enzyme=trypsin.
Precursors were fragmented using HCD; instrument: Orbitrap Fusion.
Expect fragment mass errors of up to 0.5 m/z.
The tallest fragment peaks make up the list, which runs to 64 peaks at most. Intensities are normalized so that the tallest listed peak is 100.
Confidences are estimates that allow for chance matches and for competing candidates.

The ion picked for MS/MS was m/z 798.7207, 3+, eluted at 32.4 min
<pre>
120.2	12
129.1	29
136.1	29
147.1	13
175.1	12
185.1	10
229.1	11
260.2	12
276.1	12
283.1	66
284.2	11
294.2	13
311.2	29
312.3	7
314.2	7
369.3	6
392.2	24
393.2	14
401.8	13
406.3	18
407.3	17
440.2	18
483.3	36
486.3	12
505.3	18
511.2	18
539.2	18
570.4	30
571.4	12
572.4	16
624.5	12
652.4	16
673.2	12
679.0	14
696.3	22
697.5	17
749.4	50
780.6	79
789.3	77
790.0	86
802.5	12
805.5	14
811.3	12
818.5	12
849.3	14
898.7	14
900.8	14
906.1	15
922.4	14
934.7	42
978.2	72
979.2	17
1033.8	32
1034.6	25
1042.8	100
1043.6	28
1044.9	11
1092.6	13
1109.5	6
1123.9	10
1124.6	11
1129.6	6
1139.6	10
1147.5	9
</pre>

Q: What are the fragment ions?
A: immonium Y = 136.1; y1 = 175.1; a2 = 283.1; b2 = 311.2; y4-NH3 = 369.3; y8++ = 406.3; b3 = 440.2; y5 = 483.3; y15++ = 805.5; y8 = 811.3; y16++ = 849.3; y9 = 898.7; y17++ = 906.1; y18++ = 934.7; y19++ = 978.2; b19++ = 1033.8; y20++ = 1042.8

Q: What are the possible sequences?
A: FYESGNSLRAENQSTNLPGPGR
Match confidence: almost certain

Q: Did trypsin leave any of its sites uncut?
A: The missed-cleavage count is 1, with no cut after R9.

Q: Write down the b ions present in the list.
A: b2, b3 and b19.

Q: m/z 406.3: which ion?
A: m/z 406.3 = y8++; the last 8 residues (TNLPGPGR), charge 2+.

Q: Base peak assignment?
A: The ion y20++ accounts for m/z 1042.8: the last 20 residues (ESGNSLRAENQSTNLPGPGR), charge 2+.